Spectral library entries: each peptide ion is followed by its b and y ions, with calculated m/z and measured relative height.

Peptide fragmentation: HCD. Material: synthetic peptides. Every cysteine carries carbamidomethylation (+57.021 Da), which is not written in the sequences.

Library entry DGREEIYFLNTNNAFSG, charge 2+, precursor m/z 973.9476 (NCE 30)
163.071; 220 <y2>
310.140; 230 <y3>
329.157; 80 <b3>
458.199; 70 <b4>
495.220; 50 <y5>
505.733; 70 <b8(2+)>
562.275; 50 <b9(2+)>
587.242; 550 <b5>
669.820; 120 <b11(2+)>
700.326; 790 <b6>
710.310; 40 <y7>
726.841; 100 <b12(2+)>
783.863; 130 <b13(2+)>
819.381; 670 <b14(2+)>
824.353; 40 <y8>
863.389; 970 <b7>
937.437; 40 <y9>
1010.458; 990 <b8>
1123.542; 1000 <b9>
1237.585; 430 <b10>
1338.632; 170 <b11>
1452.675; 130 <b12>
1566.718; 120 <b13>
1637.755; 100 <b14>

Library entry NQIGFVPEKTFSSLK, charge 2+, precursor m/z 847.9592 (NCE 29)
147.113; 282 <y1>
243.109; 1000 <b2>
260.197; 90 <y2>
347.229; 51 <y3>
356.193; 244 <b3>
413.214; 90 <b4>
434.261; 26 <y4>
518.787; 64 <y9(2+)>
560.283; 77 <b5>
568.322; 26 <y10(2+)>
581.329; 38 <y5>
659.351; 90 <b6>
670.366; 77 <y12(2+)>
682.377; 90 <y6>
726.909; 128 <y13(2+)>
810.472; 77 <y7>
939.515; 51 <y8>
1036.567; 833 <y9>
1114.589; 26 <b10>
1135.636; 205 <y10>
1282.704; 103 <y11>
1339.726; 474 <y12>
1452.810; 192 <y13>

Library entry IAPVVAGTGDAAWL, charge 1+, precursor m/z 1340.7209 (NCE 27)
282.181; 50 <b3>
318.181; 80 <y2>
381.250; 140 <b4>
389.218; 20 <y3>
460.255; 10 <y4>
480.318; 320 <b5>
551.355; 370 <b6>
608.377; 160 <b7>
632.304; 20 <y6>
709.424; 220 <b8>
733.352; 90 <y7>
766.446; 80 <b9>
790.373; 370 <y8>
861.410; 310 <y9>
881.473; 250 <b10>
952.510; 610 <b11>
960.479; 160 <y10>
1023.547; 1000 <b12>
1156.600; 660 <y12>
1209.626; 440 <b13>
1227.637; 30 <y13>

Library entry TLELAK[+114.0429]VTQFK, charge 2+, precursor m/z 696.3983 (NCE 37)
147.113; 140 <y1>
215.139; 1000 <b2>
294.181; 330 <y2>
344.182; 440 <b3>
422.240; 150 <y3>
432.751; 40 <y6(2+)>
457.266; 50 <b4>
468.269; 40 <y7(2+)>
523.287; 660 <y4>
524.811; 20 <y8(2+)>
528.303; 50 <b5>
622.356; 440 <y5>
623.346; 90 <b10(2+)>
770.441; 20 <b6>
864.494; 360 <y6>
869.509; 10 <b7>
935.531; 540 <y7>
1048.615; 290 <y8>
1177.658; 260 <y9>
1290.742; 10 <y10>

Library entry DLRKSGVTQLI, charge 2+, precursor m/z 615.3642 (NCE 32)
132.102; 310 <y1>
229.118; 140 <b2>
245.186; 550 <y2>
373.245; 60 <y3>
378.722; 40 <b7(2+)>
385.219; 170 <b3>
429.246; 140 <b8(2+)>
474.292; 60 <y4>
493.275; 1000 <b9(2+)>
501.309; 50 <y9(2+)>
513.314; 140 <b4>
549.817; 910 <b10(2+)>
557.851; 310 <y10(2+)>
600.346; 60 <b5>
657.368; 100 <b6>
756.436; 560 <b7>
857.484; 320 <b8>
985.543; 630 <b9>
1098.627; 100 <b10>

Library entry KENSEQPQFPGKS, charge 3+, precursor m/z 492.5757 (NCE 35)
106.050; 100 <y1>
194.613; 130 <y4(2+)>
234.145; 150 <y2>
258.145; 40 <b2>
268.147; 30 <y5(2+)>
291.166; 140 <y3>
294.635; 40 <b5(2+)>
358.664; 30 <b6(2+)>
372.188; 180 <b3>
380.703; 370 <y7(2+)>
388.219; 1000 <y4>
407.190; 30 <b7(2+)>
459.220; 100 <b4>
535.287; 470 <y5>
544.754; 10 <b9(2+)>
588.262; 320 <b5>
716.321; 380 <b6>
760.399; 240 <y7>
813.374; 30 <b7>
941.432; 60 <b8>

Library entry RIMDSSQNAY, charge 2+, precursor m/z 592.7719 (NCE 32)
182.081; 590 <y1>
253.118; 200 <y2>
270.192; 80 <b2>
302.150; 20 <b5(2+)>
367.161; 60 <y3>
401.233; 220 <b3>
409.695; 20 <b7(2+)>
466.716; 170 <b8(2+)>
502.235; 390 <b9(2+)>
516.260; 650 <b4>
603.292; 490 <b5>
690.324; 580 <b6>
818.383; 1000 <b7>
932.425; 690 <b8>
1003.463; 230 <b9>

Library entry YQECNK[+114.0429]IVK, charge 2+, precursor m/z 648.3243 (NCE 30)
147.113; 210 <y1>
246.181; 120 <y2>
292.129; 390 <b2>
359.265; 50 <y3>
421.172; 60 <b3>
566.793; 60 <y8(2+)>
601.403; 60 <y4>
715.446; 90 <y5>
875.477; 310 <y6>
937.383; 30 <b6>
1004.519; 1000 <y7>
1050.467; 50 <b7>
1132.578; 60 <y8>
1149.536; 40 <b8>

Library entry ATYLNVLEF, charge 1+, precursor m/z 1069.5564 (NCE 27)
336.155; 380 <b3>
449.239; 320 <b4>
563.282; 480 <b5>
662.351; 1000 <b6>
775.435; 270 <b7>
904.477; 180 <b8>